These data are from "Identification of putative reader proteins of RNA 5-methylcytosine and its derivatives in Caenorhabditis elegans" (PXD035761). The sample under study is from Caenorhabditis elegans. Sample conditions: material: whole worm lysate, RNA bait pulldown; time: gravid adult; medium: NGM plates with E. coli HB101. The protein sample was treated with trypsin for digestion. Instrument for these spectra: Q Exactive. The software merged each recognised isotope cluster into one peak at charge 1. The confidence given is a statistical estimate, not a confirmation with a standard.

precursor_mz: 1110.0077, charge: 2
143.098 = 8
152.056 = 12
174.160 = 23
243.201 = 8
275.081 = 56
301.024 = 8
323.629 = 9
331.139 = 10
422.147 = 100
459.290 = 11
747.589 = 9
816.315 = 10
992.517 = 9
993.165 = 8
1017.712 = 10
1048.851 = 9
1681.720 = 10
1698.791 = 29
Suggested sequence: NC[Carbamidomethyl]FVC[Carbamidomethyl]TDYDEETLIALQK [possible, 60%]
Neutral mass: 2218.001 Da
Marked peaks: b2 (275.081) | b3 (422.147) | y4 (459.290) | y14 (1698.791)